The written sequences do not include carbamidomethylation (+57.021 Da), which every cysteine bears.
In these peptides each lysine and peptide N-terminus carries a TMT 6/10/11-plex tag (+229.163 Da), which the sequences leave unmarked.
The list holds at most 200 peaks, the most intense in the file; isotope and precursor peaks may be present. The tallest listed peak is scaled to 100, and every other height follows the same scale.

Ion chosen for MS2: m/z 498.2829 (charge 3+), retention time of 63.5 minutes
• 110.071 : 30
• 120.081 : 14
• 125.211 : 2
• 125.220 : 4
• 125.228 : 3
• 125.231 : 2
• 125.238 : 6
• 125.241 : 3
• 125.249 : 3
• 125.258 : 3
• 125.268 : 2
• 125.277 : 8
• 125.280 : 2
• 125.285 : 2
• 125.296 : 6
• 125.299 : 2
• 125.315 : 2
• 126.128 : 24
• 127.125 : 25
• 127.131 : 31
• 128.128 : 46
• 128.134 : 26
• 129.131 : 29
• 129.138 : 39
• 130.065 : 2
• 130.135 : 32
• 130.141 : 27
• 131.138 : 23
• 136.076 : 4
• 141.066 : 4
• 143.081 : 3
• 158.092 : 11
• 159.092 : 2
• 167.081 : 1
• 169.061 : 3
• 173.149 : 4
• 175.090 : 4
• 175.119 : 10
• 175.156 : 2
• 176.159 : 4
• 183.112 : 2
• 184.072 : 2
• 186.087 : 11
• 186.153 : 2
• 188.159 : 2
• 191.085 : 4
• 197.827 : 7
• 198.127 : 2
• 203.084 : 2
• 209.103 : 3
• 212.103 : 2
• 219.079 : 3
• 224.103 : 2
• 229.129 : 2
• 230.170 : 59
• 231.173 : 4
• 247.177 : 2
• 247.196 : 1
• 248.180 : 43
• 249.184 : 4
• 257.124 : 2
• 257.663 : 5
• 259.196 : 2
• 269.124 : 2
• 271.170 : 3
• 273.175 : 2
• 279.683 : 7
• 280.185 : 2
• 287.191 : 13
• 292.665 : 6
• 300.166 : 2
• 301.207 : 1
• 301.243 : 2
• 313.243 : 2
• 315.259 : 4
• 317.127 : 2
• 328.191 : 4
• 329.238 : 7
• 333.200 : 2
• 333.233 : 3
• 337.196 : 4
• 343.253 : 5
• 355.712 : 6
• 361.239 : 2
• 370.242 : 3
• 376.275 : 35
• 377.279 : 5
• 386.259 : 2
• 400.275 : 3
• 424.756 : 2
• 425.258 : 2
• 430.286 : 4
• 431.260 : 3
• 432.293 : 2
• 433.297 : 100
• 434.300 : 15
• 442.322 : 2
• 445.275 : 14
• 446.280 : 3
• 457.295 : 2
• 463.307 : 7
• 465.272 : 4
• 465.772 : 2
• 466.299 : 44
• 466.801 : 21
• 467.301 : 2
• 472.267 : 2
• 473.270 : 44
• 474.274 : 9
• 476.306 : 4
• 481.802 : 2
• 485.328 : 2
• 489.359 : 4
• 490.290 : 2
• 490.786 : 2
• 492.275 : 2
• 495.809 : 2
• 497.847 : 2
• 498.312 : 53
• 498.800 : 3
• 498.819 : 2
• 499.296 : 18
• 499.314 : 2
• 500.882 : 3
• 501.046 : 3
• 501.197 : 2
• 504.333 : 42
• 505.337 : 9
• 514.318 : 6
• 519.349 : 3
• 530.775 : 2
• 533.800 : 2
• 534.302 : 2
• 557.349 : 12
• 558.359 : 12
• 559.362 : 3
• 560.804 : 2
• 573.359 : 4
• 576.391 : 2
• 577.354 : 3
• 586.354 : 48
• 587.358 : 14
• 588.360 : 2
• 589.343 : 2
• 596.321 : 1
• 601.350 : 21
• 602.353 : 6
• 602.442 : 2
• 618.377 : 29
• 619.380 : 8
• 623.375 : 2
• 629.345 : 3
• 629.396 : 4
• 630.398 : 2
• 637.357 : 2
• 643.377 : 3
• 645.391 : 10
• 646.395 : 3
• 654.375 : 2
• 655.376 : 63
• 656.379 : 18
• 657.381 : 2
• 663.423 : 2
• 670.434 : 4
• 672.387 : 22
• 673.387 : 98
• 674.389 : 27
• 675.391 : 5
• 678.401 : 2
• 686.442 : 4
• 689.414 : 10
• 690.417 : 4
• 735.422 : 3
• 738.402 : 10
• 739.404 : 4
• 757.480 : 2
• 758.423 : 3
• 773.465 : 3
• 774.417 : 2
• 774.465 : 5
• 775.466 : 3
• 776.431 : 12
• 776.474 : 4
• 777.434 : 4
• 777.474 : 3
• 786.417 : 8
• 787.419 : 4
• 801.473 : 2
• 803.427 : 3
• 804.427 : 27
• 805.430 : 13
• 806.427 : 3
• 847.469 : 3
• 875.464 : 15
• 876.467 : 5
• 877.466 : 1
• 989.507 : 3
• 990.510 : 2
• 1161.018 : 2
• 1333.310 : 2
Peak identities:
reporter ion	126.13
reporter ion	127.13
reporter ion	127.13
reporter ion	128.13
reporter ion	128.13
reporter ion	129.13
reporter ion	129.14
reporter ion	130.14
reporter ion	130.14
reporter ion	131.14
int(AN-CO)	158.09
immonium W	159.09
int(MA-CO)	175.09
int(AN)	186.09
int(SM-CO)	191.09
int(MA)	203.08
int(SM)	219.08
whole tag	230.17
whole tag+i	231.17
int(ANA)	257.12
a1	259.20
b1	287.19
int(MAN)	317.13
y1	376.28
y1+i	377.28
y2	433.30
y2+i	434.30
a2	445.28
a2+i	446.28
b2	473.27
b2+i	474.27
parent-H2O^3	492.28
y3	504.33
y3+i	505.34
a3	558.36
a3+i	559.36
b3	586.35
b3+i	587.36
b3+2i	588.36
y4-NH3	601.35
y4-NH3+i	602.35
y4	618.38
y4+i	619.38
a4	645.39
a4+i	646.40
b4-H2O	655.38
b4-H2O+i	656.38
b4-H2O+2i	657.38
y5-NH3	672.39
b4	673.39
b4+i	674.39
b4+2i	675.39
y5	689.41
y5+i	690.42
a5	776.43
a5+i	777.43
b5-H2O	786.42
b5-H2O+i	787.42
y6-NH3	803.43
b5	804.43
b5+i	805.43
b5+2i	806.43
a6	847.47
b6	875.46
b6+i	876.47
b6+2i	877.47
b7	989.51
b7+i	990.51
Interpretation: GWLSMANAGK, 99%
Modifications: only the fixed ones
Molecular formula: C61[13C]8H111N15[15N]2O17S
Error: -0.3 ppm
Matched intensity: 66%
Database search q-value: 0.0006
Species: Gadus morhua
Residues the ladder does not order: none

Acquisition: Organism: Gadus morhua. Sample details: material: liver. The protease here was trypsin. Run on Q Exactive, fragmented with HCD.